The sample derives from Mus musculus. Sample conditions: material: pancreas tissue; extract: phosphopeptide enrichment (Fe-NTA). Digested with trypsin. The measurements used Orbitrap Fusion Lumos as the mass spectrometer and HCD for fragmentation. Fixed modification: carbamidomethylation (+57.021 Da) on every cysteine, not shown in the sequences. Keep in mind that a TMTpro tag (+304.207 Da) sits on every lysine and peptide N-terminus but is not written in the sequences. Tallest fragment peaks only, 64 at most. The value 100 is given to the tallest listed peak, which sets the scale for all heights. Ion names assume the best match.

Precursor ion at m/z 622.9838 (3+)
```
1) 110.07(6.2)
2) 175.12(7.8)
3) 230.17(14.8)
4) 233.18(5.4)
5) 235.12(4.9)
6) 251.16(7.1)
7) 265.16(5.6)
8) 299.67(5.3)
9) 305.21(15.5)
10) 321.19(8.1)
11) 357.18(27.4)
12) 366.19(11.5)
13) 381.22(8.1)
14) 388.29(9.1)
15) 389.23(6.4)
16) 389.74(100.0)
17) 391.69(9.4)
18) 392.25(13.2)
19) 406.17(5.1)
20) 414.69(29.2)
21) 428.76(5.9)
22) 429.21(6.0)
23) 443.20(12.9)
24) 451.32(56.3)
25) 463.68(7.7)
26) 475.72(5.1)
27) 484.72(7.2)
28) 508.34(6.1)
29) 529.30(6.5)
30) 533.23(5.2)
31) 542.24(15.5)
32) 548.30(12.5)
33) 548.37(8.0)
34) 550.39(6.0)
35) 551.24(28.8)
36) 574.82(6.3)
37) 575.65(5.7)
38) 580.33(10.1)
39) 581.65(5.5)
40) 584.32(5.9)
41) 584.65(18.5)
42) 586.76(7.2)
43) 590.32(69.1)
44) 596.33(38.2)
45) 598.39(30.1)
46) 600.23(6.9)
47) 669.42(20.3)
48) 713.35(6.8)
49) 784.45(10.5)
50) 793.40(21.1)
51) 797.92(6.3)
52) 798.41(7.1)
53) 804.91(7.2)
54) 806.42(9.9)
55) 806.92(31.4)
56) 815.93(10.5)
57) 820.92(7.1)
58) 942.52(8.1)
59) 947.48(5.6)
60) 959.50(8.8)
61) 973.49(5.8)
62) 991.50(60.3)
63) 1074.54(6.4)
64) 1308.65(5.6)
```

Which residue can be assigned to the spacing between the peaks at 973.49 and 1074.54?
The distance between the peaks is 101.05, which fits the residue mass of threonine (T), 101.05.

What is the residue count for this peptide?
It contains 13 residues.

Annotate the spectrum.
{"175.12": "y1", "793.40": "y7", "991.50": "y9", "586.76": "y10++", "973.49": "b5", "1074.54": "b6", "1308.65": "y12-H3PO4", "389.74": "b4-H3PO4++", "590.32": "precursor-H3PO4+++", "110.07": "immonium H", "305.21": "cleaved tag"}

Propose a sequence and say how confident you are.
* RPHT(+79.97)PTPGIYMGR - 0.99